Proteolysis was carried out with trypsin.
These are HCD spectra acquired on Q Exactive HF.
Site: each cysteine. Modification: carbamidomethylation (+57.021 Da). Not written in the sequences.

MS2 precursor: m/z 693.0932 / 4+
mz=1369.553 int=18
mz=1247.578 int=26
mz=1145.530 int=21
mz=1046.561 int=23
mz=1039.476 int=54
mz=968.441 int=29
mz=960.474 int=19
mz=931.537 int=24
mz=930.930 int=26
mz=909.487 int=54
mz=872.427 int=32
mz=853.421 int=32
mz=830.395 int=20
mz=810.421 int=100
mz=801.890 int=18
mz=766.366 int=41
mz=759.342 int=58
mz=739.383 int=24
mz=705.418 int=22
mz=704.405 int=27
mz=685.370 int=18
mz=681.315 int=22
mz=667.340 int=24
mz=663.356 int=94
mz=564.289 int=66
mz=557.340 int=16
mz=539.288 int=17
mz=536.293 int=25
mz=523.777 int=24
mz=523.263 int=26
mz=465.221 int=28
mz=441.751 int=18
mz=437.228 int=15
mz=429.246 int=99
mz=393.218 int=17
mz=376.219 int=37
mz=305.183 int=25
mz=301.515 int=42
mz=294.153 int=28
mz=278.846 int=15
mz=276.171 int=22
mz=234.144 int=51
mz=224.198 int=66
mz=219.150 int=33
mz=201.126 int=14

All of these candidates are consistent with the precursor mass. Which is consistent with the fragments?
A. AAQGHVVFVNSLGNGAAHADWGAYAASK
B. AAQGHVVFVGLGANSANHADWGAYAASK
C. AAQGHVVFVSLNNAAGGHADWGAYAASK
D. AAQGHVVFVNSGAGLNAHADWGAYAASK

Choice D, AAQGHVVFVNSGAGLNAHADWGAYAASK.

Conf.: confident, 99%
Peak labels: y2 at 234.144 | y3 at 305.183 | y4 at 376.219 | y5 at 539.288 | y7 at 667.340 | y8 at 853.421 | y9 at 968.441 | y10 at 1039.476 | y12 at 1247.578 | y13^2+ at 681.315 | y15^2+ at 766.366 | y16^2+ at 801.890 | y17^2+ at 830.395 | y19^2+ at 930.930 | b5 at 465.221 | b6 at 564.289 | b7 at 663.356 | b8 at 810.421 | b9 at 909.487 | a5 at 437.228 | a6 at 536.293 | int GHV at 294.153